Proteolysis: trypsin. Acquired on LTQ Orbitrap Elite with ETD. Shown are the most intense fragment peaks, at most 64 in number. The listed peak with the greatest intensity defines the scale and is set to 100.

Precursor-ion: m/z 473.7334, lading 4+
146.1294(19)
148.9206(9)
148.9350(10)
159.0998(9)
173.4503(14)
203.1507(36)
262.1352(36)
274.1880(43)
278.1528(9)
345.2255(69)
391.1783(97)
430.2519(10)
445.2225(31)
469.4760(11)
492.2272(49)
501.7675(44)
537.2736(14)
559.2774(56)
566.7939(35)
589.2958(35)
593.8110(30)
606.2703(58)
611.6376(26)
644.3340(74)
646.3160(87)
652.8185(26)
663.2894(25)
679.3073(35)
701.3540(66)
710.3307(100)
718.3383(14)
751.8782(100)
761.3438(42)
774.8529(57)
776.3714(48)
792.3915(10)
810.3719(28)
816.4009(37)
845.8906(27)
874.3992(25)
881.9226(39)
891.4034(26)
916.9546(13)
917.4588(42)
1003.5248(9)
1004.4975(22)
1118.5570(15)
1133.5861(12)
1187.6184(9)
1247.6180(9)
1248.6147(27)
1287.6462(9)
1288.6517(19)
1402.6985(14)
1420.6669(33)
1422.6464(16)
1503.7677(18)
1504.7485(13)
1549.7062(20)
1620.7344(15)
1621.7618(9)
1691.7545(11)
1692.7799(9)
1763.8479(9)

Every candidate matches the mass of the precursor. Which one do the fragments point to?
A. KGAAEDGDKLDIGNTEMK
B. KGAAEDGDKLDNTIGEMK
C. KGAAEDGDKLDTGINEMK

A, namely KGAAEDGDKLDIGNTEMK. The matched c and z ions number 32 for A, 26 for B and 26 for C.

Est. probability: 99%
Marked peaks: c1 (146.1294), c2 (203.1507), z2 (262.1352), c3 (274.1880), y2 (278.1528), c4 (345.2255), z3 (391.1783), c9++ (445.2225), z4 (492.2272), c10++ (501.7675), c11++ (559.2774), z10++ (566.7939), c6 (589.2958), z5 (606.2703), c13++ (644.3340), c7 (646.3160), z12++ (652.8185), z6 (663.2894), y6 (679.3073), c14++ (701.3540), z13++ (710.3307), c15++ (751.8782), c8 (761.3438), z14++ (774.8529), z7 (776.3714), y7 (792.3915), z15++ (810.3719), c16++ (816.4009), z16++ (845.8906), z17++ (874.3992), c17++ (881.9226), z8 (891.4034), z9 (1004.4975), z10+H (1133.5861), z11 (1247.6180), z11+H (1248.6147), c13 (1287.6462), z13+H (1420.6669), z14+H (1549.7062)